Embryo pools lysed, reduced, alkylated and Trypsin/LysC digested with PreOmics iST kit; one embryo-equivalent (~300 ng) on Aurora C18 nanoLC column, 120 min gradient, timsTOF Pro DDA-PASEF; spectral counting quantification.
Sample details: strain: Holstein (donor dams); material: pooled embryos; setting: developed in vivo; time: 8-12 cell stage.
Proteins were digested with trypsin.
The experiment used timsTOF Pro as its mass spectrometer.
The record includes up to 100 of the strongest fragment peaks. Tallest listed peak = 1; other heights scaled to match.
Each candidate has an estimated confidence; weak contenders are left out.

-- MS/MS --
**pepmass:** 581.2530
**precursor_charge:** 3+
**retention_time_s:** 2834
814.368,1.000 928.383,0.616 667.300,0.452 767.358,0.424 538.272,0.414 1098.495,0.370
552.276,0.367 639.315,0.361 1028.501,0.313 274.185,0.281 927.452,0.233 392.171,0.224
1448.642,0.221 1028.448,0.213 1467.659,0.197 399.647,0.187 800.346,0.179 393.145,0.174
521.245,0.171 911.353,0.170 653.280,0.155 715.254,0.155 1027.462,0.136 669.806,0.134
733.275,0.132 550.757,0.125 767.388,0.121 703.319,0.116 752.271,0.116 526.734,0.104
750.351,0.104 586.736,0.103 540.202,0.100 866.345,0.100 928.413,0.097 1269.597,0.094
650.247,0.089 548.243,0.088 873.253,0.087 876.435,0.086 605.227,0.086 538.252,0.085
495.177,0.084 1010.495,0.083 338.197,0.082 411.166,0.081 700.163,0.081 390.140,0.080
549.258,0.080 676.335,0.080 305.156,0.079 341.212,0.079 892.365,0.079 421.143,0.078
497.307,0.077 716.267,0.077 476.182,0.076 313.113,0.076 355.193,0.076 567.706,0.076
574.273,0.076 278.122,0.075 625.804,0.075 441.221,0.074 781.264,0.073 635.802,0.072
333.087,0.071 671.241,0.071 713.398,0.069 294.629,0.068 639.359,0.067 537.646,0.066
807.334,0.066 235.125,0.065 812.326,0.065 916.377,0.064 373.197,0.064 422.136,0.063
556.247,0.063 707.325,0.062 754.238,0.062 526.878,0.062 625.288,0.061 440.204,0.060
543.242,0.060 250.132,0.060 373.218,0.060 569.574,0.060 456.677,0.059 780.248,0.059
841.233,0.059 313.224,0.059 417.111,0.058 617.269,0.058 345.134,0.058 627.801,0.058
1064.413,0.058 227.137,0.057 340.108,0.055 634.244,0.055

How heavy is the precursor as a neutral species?
1740.737 Da, the result of (m/z minus 1.00728) times 3.

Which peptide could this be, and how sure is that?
{"QM(+15.99)EDGHTLFDYDVR": "99%"}

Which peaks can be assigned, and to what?
274.185 (y2), 552.276 (y4), 667.300 (y5), 814.368 (y6), 927.452 (y7), 1028.501 (y8), 807.334 (y13++), 928.383 (b8), 1010.495 (y8-H2O), 574.273 (y9-H2O++), 1448.642 (y12-H2O), 650.247 (b6-CH4SO), 911.353 (b8-NH3), 586.736 (b10-H2O++)

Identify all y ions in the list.
y2, y4, y5, y6, y7, y8 and y13.

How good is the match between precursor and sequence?
A theoretical m/z of 581.2544 puts the error at -2.4 ppm.

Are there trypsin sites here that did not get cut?
There are none.

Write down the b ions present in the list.
b8.